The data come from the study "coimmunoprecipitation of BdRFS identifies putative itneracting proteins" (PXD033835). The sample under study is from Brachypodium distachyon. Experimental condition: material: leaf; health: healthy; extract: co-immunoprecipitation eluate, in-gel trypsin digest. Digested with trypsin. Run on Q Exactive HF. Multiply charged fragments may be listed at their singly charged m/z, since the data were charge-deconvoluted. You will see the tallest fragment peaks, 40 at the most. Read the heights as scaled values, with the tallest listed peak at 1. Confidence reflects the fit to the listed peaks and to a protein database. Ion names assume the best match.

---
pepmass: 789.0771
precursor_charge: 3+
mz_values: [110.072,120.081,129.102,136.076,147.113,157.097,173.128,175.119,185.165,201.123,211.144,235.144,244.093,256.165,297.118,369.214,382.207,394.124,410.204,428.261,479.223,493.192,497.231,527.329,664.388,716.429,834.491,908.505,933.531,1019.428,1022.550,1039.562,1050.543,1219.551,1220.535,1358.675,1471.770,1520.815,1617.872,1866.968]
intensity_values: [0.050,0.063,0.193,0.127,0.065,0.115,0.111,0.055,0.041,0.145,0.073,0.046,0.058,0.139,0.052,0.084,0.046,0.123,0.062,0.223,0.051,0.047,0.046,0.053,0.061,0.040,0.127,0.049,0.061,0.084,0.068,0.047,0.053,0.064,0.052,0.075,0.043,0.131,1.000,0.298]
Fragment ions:
Imm-H: 110.072
a2: 129.102
Imm-Y: 136.076
y1: 147.113
b2: 157.097
b3: 256.165
int YDD: 394.124
int VYDD: 493.192
y8: 716.429
y10: 1039.562
y15: 1520.815
y16: 1617.872
Interpretation: GVVYDDVPPALAEWHGATGGLIK
Reliability: 90%
Elemental formula: C109H165N27O32; Share of listed intensity explained: 48%; Backbone bonds with an ion: 7 of 22; Precursor neutral mass: 2364.209 Da